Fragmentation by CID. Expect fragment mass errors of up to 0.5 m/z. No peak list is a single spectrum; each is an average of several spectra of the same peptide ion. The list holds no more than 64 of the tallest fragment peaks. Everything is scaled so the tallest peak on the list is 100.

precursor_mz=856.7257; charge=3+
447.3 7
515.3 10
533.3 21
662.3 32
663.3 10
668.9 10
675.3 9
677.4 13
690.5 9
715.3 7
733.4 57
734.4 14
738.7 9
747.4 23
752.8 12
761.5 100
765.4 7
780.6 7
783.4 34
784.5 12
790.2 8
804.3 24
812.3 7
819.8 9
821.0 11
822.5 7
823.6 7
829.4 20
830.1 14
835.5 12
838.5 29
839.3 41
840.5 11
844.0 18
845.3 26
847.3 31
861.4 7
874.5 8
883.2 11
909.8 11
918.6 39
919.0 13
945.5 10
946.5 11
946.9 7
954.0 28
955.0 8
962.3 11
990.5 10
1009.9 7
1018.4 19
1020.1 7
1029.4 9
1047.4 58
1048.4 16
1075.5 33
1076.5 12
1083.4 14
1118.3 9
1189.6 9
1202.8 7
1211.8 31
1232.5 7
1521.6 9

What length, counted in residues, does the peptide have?
Residue count: 24.

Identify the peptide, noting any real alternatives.
VIGM[+15.9949]LM[+15.9949]GIDINM[+15.9949]NAGEGAAEEQEK (very strong)

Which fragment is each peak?
533.3: y4, 662.3: y5, 663.3: y5 isotope, 668.9: b12++, 677.4: b6, 690.5: y13++, 715.3: y6-H2O, 733.4: y6, 747.4: y14++, 761.5: b14++, 790.2: b15++, 804.3: y7, 829.4: b8-H2O, 847.3: b8, 883.2: b17++, 918.6: b18++, 946.5: y18++, 954.0: b19++, 962.3: b9, 990.5: y9, 1018.4: b20++, 1020.1: y19++, 1029.4: y10-H2O, 1047.4: y10, 1048.4: y10 isotope, 1075.5: b10, 1083.4: b21++, 1118.3: y11, 1189.6: b11, 1202.8: b23-H2O++, 1211.8: b23++, 1232.5: y12, 1521.6: b14

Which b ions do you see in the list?
b6, b8, b9, b10, b11, b12, b14, b15, b17, b18, b19, b20, b21 and b23.